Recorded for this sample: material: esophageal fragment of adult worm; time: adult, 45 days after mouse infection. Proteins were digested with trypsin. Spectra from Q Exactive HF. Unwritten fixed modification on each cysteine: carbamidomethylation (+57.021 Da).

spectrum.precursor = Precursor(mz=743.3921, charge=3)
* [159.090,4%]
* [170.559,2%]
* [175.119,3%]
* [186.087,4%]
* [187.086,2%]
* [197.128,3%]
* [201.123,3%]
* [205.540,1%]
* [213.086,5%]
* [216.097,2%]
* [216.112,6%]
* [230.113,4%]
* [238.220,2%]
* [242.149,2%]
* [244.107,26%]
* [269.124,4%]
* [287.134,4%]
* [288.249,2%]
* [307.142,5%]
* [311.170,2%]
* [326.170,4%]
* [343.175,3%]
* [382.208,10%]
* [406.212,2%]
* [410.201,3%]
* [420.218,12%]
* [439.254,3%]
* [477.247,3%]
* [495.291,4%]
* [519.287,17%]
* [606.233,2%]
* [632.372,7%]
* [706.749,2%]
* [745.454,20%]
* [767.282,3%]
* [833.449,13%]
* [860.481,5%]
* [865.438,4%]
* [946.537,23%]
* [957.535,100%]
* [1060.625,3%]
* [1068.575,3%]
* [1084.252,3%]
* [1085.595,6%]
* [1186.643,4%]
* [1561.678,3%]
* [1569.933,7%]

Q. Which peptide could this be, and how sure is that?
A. GWVTQIATNATQPDLLVSASR
Chance of being right: 99%

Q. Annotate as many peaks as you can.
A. 159.090 -> Imm-W | 175.119 -> y1 | 186.087 -> int. NA | 201.123 -> int. VT | 213.086 -> int. PD | 216.097 -> int. TN | 216.112 -> a2 | 230.113 -> int. TQ | 242.149 -> int. QI | 244.107 -> b2 | 269.124 -> int. ATN-H2O | 287.134 -> int. ATN | 326.170 -> int. PDL | 343.175 -> b3 | 420.218 -> y4 | 439.254 -> int. PDLL | 519.287 -> y5 | 632.372 -> y6 | 745.454 -> y7 | 860.481 -> y8 | 957.535 -> y9 | 1068.575 -> y10-NH3 | 1085.595 -> y10 | 1186.643 -> y11

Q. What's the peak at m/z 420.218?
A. m/z 420.218 is assigned as y4, that is, the last 4 residues (SASR), charge 1+.

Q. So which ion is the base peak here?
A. At m/z 957.535: y9, corresponding to the last 9 residues (PDLLVSASR), charge 1+.